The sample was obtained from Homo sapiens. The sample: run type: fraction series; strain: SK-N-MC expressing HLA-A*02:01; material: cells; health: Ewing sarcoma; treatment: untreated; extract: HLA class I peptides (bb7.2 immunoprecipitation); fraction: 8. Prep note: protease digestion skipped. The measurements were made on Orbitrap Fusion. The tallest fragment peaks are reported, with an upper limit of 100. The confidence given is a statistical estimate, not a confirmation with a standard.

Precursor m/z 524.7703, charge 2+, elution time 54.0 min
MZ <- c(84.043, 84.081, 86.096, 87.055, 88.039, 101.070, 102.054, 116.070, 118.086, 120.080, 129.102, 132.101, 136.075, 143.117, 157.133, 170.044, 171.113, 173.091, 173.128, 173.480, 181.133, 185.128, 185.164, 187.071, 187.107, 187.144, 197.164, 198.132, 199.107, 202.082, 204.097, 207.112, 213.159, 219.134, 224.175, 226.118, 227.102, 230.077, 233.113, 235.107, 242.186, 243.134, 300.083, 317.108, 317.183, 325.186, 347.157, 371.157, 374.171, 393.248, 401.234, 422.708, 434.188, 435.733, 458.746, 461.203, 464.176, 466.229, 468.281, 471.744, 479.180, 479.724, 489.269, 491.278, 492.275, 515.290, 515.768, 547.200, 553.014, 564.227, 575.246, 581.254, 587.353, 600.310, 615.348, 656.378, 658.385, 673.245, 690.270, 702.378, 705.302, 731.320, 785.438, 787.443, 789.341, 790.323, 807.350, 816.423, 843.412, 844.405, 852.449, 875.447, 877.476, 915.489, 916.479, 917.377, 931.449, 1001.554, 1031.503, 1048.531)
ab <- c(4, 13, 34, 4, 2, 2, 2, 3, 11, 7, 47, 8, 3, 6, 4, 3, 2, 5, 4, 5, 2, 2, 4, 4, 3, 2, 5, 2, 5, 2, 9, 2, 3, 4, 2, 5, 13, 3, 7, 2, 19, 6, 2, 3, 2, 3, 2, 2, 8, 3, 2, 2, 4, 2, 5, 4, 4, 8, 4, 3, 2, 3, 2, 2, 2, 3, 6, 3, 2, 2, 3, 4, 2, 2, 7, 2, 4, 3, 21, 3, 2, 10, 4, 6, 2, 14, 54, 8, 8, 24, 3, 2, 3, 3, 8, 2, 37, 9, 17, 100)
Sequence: KIPEFSNDV [near certain]
PTMs: none; Intensity explained: 56%; Cleavages seen: 6 of 8; Measured neutral mass: 1047.526 Da
Peak labels: parent 1048.531, y7 807.350, b8 931.449, immonium L/I 86.096, internal PEFSND 690.270, b2 242.186, y7-NH3 790.323, immonium K-NH3 84.081, y1 118.086, b7 816.423, b8^2 466.229, internal PEF 374.171, immonium F 120.080, b5 615.348, y2 233.113, parent-H2O^2 515.768, y5 581.254, internal FSND 464.176, immonium N 87.055, b4 468.281, y4 434.188, internal PEFS 461.203, immonium E-H2O 84.043, b6 702.378, internal SND 317.108, internal PEFSN 575.246, y5-NH3 564.227, b2-H2O 224.175, y7-H2O 789.341, immonium E 102.054, y3 347.157, a5 587.353, immonium D 88.039